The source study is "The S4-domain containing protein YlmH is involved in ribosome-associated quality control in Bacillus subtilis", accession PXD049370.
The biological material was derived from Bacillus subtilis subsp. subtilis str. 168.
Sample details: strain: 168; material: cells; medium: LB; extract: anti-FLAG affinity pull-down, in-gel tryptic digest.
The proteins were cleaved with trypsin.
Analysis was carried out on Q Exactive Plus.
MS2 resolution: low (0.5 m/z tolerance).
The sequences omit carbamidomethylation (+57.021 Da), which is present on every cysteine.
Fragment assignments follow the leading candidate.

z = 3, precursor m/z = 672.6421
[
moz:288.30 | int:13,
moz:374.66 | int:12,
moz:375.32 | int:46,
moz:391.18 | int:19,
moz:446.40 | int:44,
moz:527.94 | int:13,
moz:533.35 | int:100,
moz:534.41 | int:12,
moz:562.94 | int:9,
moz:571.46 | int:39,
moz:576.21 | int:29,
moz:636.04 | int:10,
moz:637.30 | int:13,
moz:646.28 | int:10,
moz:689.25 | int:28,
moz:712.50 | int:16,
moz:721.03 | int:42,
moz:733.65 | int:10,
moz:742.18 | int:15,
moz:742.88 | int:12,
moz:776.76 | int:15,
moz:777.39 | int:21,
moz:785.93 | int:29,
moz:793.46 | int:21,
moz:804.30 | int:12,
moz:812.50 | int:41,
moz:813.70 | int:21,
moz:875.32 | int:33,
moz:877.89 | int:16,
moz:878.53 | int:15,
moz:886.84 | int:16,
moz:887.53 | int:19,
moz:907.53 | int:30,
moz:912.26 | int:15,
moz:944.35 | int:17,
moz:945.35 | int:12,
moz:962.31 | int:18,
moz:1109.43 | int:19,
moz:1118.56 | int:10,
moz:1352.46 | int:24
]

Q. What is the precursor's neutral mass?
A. Neutral mass: 2014.904 Da; formula: (m/z − 1.00728) × 3.

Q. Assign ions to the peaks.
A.
288.30,y2 +LR
375.32,y3 +S
446.40,y4 +A
533.35,y5 +S
793.46,y7 +EM
907.53,y8 +N
527.94,y9(2+) +F
571.46,y10(2+) +S
636.04,y11(2+) +E
721.03,y13(2+) +LG
886.84,y16(2+) +FGQ
391.18,b3 +NEF
576.21,b5 +GQ
689.25,b6 +L
875.32,b8 +GE
962.31,b9 +S
1109.43,b10 +F
1352.46,b12 +NE
742.18,b13(2+) +M
785.93,b14(2+) +S
646.28,y6-H2O
877.89,y16-H2O(2+)
944.35,b9-H2O
812.50,b15-H2O(2+)
534.41,y5 M+1
945.35,b9-H2O M+1

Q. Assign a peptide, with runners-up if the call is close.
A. NEFGQLGESFNEMSASLR
Match confidence: 0.99

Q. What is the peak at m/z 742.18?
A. m/z 742.18 is b13(2+): the first 13 residues (NEFGQLGESFNEM), charge 2+.